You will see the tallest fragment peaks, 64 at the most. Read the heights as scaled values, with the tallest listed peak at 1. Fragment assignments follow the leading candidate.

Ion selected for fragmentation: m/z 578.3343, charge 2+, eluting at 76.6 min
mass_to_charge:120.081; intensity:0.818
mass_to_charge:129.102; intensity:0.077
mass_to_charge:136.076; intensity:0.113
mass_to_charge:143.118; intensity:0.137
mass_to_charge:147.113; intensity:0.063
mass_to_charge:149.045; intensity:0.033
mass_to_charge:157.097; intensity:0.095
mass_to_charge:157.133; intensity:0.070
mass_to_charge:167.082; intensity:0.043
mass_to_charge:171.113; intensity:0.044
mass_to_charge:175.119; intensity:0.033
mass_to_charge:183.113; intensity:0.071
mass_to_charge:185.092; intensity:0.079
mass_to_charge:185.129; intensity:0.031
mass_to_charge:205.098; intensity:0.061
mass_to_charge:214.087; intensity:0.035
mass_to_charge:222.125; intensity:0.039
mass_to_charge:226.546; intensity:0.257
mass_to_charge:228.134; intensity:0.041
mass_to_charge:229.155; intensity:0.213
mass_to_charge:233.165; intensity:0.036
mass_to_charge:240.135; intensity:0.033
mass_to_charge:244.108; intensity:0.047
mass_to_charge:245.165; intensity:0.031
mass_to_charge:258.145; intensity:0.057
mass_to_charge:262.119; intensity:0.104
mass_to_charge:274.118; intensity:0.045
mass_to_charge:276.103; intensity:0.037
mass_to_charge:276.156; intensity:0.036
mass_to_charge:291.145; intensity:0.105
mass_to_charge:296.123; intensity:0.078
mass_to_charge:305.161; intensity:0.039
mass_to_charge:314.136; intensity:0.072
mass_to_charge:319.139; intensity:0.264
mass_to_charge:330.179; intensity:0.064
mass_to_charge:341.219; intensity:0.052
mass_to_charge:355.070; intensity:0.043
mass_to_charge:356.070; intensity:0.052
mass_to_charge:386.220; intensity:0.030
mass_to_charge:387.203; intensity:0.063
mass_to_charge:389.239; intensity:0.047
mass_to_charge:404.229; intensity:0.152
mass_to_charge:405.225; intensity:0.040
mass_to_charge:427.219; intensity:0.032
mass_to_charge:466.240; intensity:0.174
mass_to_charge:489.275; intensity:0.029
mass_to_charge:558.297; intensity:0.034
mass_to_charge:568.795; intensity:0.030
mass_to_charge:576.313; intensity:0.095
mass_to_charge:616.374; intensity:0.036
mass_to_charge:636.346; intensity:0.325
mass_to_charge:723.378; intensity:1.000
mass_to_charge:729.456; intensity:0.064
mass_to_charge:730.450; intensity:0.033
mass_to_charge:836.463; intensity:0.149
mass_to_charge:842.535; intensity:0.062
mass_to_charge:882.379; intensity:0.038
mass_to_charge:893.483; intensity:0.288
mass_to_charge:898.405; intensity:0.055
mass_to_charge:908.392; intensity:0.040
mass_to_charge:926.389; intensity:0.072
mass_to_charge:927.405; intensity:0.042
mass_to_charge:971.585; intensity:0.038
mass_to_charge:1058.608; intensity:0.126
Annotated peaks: y1 +K at 147.113, y2 +E at 276.156, y3 +L at 389.239, y5 +NI at 616.374, y6 +L at 729.456, y7 +I at 842.535, y8 +E at 971.585, y9 +S at 1058.608, b2 +PS at 185.092, b3 +E at 314.136, b4 +I at 427.219, y1-H2O at 129.102, y2-H2O at 258.145, b2-H2O at 167.082, b3-H2O at 296.123, a2 at 157.097
Peptide: PSEILNILEK, secure, 99%
Modified residues: none
Molecular formula: C52H90N12O17
Calculated mass: 1154.6547 Da
Precursor error: -0.6 ppm
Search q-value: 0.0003
Measured neutral mass: 1154.654 Da
Peptide ends: one end was not made by the enzyme
Residues the ladder does not order: N6-I7

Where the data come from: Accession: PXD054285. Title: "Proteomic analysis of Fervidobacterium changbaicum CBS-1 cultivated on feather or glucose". Taxon: Fervidobacterium changbaicum. Conditions of this sample: strain: CBS-1; genome: CP026721. Proteins were proteolysed with trypsin. Measurements were performed with Orbitrap Exploris 480 as the instrument.